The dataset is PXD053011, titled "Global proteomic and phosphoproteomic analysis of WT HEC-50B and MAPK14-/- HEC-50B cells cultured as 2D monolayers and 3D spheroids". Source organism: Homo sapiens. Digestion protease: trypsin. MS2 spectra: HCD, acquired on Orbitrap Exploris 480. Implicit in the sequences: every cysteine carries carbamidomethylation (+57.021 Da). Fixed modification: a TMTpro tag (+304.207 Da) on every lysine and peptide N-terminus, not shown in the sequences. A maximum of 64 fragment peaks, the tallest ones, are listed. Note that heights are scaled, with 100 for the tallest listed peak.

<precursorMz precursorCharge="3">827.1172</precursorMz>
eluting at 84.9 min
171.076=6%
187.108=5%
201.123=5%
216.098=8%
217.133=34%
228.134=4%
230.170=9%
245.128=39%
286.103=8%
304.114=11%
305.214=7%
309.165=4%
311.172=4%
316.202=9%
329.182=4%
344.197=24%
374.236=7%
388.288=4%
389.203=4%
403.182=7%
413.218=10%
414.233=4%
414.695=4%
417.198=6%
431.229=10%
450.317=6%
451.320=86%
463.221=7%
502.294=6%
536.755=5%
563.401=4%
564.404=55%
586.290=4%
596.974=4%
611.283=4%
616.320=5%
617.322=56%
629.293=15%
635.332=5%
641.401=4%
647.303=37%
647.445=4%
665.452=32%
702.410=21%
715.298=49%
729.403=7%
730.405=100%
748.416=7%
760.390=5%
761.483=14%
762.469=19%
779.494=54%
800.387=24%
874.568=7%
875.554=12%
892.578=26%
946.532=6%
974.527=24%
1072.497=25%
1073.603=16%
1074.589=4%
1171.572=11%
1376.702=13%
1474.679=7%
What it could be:
- S[+79.9663]QDIPFVSTDIINTLK - 99%
PTMs: phosphorylation on S1 | Backbone bonds with an ion: 9 of 15 | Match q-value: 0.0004 | Protein match: Cordon-bleu protein-like 1 (COBLL1, Q53SF7) | Neutral mass: 2478.330 Da | Order taken from the database: S1-D3, I4-F6, S8-D10
Fragment annotation: 187.108 = internal VS; 216.098 = internal NT; 217.133 = internal PF-CO; 228.134 = internal IN; 245.128 = internal PF; 286.103 = internal STD-H2O; 304.114 = internal STD; 305.214 = cleaved tag; 311.172 = internal INT-H2O; 329.182 = internal INT; 344.197 = internal PFV; 403.182 = internal VSTD; 417.198 = internal STDI; 431.229 = internal PFVS; 451.320 = y1; 502.294 = b2-H3PO4; 564.404 = y2; 617.322 = b3-H3PO4; 647.303 = internal PFVSTD; 647.445 = y3-H2O; 665.452 = y3; 715.298 = b3; 730.405 = b4-H3PO4; 761.483 = y4-H2O; 762.469 = y4-NH3; 779.494 = y4; 874.568 = y5-H2O; 875.554 = y5-NH3; 892.578 = y5; 974.527 = b6-H3PO4; 1072.497 = b6; 1073.603 = b7-H3PO4; 1171.572 = b7; 1376.702 = b10-H3PO4; 1474.679 = b10